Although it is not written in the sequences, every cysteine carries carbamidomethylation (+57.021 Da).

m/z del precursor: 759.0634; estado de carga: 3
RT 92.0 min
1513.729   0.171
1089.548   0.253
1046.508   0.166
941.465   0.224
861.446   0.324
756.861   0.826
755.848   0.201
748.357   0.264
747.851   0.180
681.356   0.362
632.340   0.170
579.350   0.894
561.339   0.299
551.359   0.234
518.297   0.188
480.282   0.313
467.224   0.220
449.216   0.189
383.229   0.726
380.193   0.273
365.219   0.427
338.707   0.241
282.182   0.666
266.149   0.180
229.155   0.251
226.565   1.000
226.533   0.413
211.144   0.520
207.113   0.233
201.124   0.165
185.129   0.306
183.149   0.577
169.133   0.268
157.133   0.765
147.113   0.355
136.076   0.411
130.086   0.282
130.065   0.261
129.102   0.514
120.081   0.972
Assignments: y1 +K (147.11); y5 (518.30); y6 +Y (681.36); y8 +FW(diox) (1046.51); y13 2+ (756.86); b2 +AI (185.13); b3 +P (282.18); y1-H2O (129.10); y1-NH3 (130.09); y2-NH3 (229.16); y13-H2O 2+ (747.85); y13-NH3 2+ (748.36); a2 (157.13); internal PPA (266.15); internal VPPA (365.22); internal PPAN (380.19); internal PLAT (383.23); internal PPANS (467.22); internal PLATP (480.28); internal PLATPV (579.35); F immonium (120.08); Y immonium (136.08)
Rank 1: AIPLATPVPPANSFW(diox)YNSAVK (0.40)
Measured neutral mass: 2274.168 Da

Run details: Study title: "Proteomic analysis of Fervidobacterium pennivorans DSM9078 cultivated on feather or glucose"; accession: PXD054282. Biological source: Fervidobacterium pennivorans DSM 9078. The study asks which enzymes the thermophilic anaerobe Fervidobacterium pennivorans DSM 9078 uses to degrade chicken feather keratin. Cells were grown with feather or glucose as the sole carbon source, and both the cellular proteome and the exoproteome were analysed by label-free shotgun proteomics. Recorded for this sample: strain: DSM 9078; genome: CP003260. The proteins had been digested by trypsin. The measurements were made on Orbitrap Exploris 480.